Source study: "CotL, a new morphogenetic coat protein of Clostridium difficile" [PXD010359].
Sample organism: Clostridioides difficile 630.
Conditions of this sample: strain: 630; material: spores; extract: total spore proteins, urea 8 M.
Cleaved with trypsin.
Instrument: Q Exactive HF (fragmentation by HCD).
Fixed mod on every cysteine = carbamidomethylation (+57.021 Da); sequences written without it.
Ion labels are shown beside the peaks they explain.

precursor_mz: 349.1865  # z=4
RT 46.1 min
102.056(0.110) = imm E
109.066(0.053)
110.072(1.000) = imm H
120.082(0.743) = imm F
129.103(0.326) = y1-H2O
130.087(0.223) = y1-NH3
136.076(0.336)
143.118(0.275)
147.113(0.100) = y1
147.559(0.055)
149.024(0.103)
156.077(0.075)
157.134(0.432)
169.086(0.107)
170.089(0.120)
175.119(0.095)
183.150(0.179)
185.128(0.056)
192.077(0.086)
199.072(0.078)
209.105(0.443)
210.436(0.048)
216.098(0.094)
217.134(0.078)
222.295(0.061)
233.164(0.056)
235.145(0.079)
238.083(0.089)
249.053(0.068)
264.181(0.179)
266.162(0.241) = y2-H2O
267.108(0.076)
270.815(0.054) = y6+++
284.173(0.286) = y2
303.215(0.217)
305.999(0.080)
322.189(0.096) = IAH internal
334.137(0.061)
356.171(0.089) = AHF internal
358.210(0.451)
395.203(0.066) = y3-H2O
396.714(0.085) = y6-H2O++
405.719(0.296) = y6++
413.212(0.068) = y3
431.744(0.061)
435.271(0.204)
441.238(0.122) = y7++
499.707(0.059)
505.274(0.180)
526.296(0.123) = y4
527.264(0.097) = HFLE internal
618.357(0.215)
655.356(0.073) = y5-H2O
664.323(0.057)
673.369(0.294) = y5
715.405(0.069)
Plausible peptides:
1. VNEGIAHFLEHK | very high, 99%
Mass error: +1.4 ppm
Explained intensity: 47%
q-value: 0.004
Protein: Peptidase, M16 family (CD630_26600, Q182Z3)
Residues: 61-72